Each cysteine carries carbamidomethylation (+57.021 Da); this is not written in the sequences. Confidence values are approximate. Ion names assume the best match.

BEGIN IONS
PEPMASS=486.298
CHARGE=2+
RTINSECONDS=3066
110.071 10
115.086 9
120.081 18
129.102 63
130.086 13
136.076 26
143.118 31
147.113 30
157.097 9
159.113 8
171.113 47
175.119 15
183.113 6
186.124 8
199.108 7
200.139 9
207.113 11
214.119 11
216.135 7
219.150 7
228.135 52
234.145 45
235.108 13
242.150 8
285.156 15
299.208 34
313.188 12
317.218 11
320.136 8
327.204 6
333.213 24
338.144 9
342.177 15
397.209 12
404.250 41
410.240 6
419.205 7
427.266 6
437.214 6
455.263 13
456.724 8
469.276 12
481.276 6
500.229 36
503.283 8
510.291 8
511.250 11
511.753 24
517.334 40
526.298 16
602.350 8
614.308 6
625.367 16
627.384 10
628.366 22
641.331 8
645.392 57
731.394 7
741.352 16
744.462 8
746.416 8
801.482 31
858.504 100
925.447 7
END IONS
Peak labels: y1 at 147.113, y2 at 234.145, y3 at 333.213, y4 at 404.250, y5 at 517.334, y6 at 645.392, y7 at 744.462, y8 at 801.482, y9 at 858.504, b2 at 171.113, b3 at 228.135, b4 at 327.204, b5 at 455.263, y1-H2O at 129.102, y1-NH3 at 130.086, y2-H2O at 216.135, y6-H2O at 627.384, y6-NH3 at 628.366, a2 at 143.118, a3 at 200.139, a4 at 299.208, a5 at 427.266, int. GV at 157.097, int. GGV at 214.119, int. QI at 242.150, int. GVQ at 285.156, int. QIA at 313.188, int. GGVQ at 342.177
Proposed sequence: LGGVQIAVSK
How sure: 99%
Could also be: none in contention
PTMs: none; Calculated monoisotopic mass: 970.5811 Da; Share of listed intensity explained: 65%; Bonds covered: 9 of 9; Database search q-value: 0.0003; Neutral mass: 970.581 Da; Residues whose order the peaks leave open: none
Likely co-fragmented peptide: RPMDPQEVADGLK (3+), giving y3 at 317.218, b4 at 500.229, y5 at 503.283, y6 at 602.350, y7 at 731.394

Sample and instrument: The proteins had been digested by trypsin. Peptides were fragmented with HCD and the spectra were recorded on Orbitrap Exploris 480.